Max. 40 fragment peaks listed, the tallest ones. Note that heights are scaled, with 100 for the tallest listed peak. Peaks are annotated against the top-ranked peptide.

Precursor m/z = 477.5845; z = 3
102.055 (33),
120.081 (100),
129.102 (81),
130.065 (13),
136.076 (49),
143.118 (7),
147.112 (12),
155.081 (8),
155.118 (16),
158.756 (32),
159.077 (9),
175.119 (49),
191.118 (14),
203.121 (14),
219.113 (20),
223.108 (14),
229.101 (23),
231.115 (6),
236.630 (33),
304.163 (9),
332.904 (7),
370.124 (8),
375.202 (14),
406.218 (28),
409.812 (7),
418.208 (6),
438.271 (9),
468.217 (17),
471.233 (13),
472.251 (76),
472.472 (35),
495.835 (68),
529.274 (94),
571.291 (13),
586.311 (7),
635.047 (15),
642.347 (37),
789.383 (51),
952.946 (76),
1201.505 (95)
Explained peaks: 175.119 y1+ +R, 304.163 y2+ +E, 375.202 y3+ +A, 472.251 y4+ +P, 236.630 y4++, 529.274 y5+ +G, 642.347 y6+ +L, 571.291 y11++, 219.113 b2+ +FA, 789.383 b8+, 191.118 a2+, 155.081 int GP, 102.055 E immonium, 120.081 F immonium
Proposed sequence: FAAKGEGQLGPAER
Match confidence: near certain, 99%
PTMs: none
Molecular formula: C62H99N19O20
Explained intensity: 45%
Bonds covered: 8 of 13
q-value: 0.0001
Measured neutral mass: 1429.732 Da
Order taken from the database: F1-A2, K4-Q8

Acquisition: In terms of species, the sample is from Homo sapiens. Experimental condition: strain: HCT116; material: cells; treatment: DSP crosslinking; extract: immunoprecipitation, on-bead tryptic digest. The protease used was trypsin. What were the spectra measured on? Q Exactive Plus. The software merged each recognised isotope cluster into one peak at charge 1.